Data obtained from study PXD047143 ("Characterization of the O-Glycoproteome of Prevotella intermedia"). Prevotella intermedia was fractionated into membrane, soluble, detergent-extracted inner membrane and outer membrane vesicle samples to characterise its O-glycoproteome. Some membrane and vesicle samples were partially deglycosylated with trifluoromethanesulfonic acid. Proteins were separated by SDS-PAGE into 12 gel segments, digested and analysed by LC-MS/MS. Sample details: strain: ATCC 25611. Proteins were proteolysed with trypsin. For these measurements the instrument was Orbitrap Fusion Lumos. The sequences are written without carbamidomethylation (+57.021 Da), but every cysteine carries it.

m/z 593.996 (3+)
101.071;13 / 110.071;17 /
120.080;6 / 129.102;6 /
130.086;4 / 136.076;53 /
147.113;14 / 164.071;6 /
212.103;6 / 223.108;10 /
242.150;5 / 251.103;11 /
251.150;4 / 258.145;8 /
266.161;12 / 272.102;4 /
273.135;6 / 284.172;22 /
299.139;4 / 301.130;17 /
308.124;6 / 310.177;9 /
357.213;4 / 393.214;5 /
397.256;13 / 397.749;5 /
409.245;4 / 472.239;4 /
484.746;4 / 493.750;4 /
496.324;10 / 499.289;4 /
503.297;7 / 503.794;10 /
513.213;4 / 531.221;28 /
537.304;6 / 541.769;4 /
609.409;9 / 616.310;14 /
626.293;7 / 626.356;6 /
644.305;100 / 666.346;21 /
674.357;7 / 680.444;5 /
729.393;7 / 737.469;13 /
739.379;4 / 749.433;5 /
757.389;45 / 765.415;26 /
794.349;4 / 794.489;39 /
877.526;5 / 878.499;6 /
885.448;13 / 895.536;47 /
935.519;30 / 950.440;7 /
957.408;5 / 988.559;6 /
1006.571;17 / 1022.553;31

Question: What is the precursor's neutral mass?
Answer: The expression (m/z − 1.00728) × 3 evaluates to 1778.966 Da.

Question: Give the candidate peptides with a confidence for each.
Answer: HYTELIQTGGALVIHK (99%)

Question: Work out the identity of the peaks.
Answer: 101.071 (immonium Q); 110.071 (immonium H); 129.102 (y1-H2O); 130.086 (y1-NH3); 136.076 (immonium Y); 147.113 (y1); 242.150 (internal IQ); 251.150 (internal IH); 266.161 (y2-H2O); 273.135 (a2); 284.172 (y2); 301.130 (b2); 397.256 (y3); 397.749 (y8++); 484.746 (b8-H2O++); 493.750 (b8++); 496.324 (y4); 503.297 (y10-H2O++); 513.213 (b4-H2O); 531.221 (b4); 541.769 (b10-H2O++); 609.409 (y5); 616.310 (a5); 626.293 (b5-H2O); 644.305 (b5); 680.444 (y6); 729.393 (a6); 737.469 (y7); 739.379 (b6-H2O); 757.389 (b6); 794.489 (y8); 877.526 (y9-H2O); 885.448 (b7); 895.536 (y9); 1006.571 (y10-NH3)

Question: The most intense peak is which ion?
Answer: m/z: 644.305 | Ion: b5 | Description: the first 5 residues (HYTEL), charge 1+

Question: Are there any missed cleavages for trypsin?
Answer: No missed sites.

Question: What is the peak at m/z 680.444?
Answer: The ion at m/z 680.444 is y6, corresponding to the last 6 residues (ALVIHK), charge 1+.

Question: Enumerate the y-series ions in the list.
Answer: y1, y2, y3, y4, y5, y6, y7, y8 and y9.